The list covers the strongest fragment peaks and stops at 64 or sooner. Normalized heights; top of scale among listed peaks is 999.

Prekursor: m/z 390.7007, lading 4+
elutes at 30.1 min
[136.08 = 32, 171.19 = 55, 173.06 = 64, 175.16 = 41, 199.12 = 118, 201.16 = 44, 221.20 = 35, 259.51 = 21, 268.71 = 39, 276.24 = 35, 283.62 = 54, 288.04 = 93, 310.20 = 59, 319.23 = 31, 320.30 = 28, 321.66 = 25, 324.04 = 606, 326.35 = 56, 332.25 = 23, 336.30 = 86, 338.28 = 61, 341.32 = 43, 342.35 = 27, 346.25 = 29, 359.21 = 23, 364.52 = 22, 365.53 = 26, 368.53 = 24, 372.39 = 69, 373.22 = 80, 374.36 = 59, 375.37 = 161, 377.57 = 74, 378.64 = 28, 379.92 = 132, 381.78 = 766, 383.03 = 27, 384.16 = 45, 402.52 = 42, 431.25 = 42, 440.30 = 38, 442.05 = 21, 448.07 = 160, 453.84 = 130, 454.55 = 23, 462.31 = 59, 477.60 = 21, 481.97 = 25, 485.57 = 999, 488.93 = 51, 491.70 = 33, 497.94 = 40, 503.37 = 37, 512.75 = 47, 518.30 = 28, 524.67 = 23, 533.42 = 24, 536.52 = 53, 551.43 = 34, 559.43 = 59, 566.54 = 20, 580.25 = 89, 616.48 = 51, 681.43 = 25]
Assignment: SLHLDDNKTPTYR (very strong)
Elemental formula: C67H106N20O23
Monoisotopic mass: 1558.7740 Da
Mass error: -0.2 ppm
Share of listed intensity explained: 7%
Backbone bonds with an ion: 3 of 12
Protein match: Protocadherin Fat 4 (CGI_10011029, K1QB61)
Species: Magallana gigas
Observed mass: 1558.774 Da
Residues the ladder does not order: S1-L2, H3-D6, N7-Y12
Fragment ions: 175.16 (y1), 201.16 (b2), 681.43 (b6), 288.04 (y7-18^3+), 448.07 (y11-18^3+), 136.08 (immonium Y)

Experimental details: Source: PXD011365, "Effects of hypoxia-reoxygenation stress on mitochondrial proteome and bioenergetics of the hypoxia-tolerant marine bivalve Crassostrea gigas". Derived from Magallana gigas. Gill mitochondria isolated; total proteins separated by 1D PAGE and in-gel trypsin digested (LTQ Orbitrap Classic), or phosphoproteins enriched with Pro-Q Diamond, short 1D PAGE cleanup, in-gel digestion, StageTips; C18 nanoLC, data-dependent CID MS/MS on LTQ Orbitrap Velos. Recorded for this sample: material: gill mitochondria. Proteolysis was carried out with trypsin. Fragment ions were generated by CID. Fragment tolerance: 0.5 m/z.